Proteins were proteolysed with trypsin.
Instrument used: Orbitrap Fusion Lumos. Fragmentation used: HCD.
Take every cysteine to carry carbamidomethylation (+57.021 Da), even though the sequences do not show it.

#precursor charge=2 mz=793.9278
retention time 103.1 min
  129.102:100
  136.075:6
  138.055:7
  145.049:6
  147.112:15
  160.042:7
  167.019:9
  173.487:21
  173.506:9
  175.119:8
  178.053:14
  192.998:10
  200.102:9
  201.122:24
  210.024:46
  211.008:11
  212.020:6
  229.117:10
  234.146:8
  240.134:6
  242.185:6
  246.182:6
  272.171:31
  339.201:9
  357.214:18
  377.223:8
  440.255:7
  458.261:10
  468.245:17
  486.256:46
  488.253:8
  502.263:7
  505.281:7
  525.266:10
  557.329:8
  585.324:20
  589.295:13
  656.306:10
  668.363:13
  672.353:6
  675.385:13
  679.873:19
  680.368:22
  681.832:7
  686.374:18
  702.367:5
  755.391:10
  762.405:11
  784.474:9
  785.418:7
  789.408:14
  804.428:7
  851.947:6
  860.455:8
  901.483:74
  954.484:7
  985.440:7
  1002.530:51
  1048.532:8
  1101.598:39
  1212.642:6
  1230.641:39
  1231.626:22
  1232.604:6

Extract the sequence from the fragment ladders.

The precursor has m/z 793.9278 and charge 2+, which gives a neutral mass of 1585.841 Da.

y series from the C-terminal end, starting value H2O + H+ (19.018):
y1 147.112: +128.094 = K
y2 246.182: +99.070 = V
y3 377.223: +131.041 = M
y4 505.281: +128.058 = Q
y6 675.385: +170.104 = a gap that fits A + V, or G + L/I (order open)
y7 804.428: +129.043 = E
y8 901.483: +97.055 = P
y9 1002.530: +101.047 = T
y10 1101.598: +99.068 = V
y11 1230.641: +129.043 = E
From the last y ion to the whole peptide (MH+): 356.21 = a gap that this step does not resolve

Stepping through the b ions from the N-terminus, beginning from a proton (1.007):
b2 229.117: +228.110 = a gap that fits D + L/I, or E + V, or M + P (order open)
b3 357.214: +128.097 = K
b4 486.256: +129.042 = E
b5 585.324: +99.068 = V
b6 686.374: +101.050 = T

So far the sequence reads (228.110 Da)KEVTPE(170.104 Da)QMVK, with masses in place of the unread parts.

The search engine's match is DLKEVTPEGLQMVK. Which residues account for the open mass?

228.110 Da is DL, whose residues add up to 228.111.
170.104 Da is GL, whose residues add up to 170.106.
Total: 1585.839 Da calculated, 1585.841 Da from the precursor.

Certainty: 0.99
What each peak is: y1-H2O (129.102) | y1 (147.112) | a2 (201.122) | b2 (229.117) | internal LK (242.185) | y2 (246.182) | b3-H2O (339.201) | b3 (357.214) | y3 (377.223) | a4 (458.261) | b4-H2O (468.245) | b4 (486.256) | y4-NH3 (488.253) | y4 (505.281) | internal PEGLQ (525.266) | a5 (557.329) | b5 (585.324) | internal PEGLQM (656.306) | b6-H2O (668.363) | y6 (675.385) | y12++ (679.873) | y12++ 13C (680.368) | b6 (686.374) | parent-NH3++ (785.418) | y7 (804.428) | y8 (901.483) | y9 (1002.530) | y10 (1101.598) | y11-H2O (1212.642) | y11 (1230.641)
Likely co-fragmented peptide: AQSLIDLGSSSSTSSTASLSGNSPK (3+, m/z 794.73): b2 (200.102) | y5 (502.263) | y6 (589.295) | y8 (789.408) | y11 (1048.532)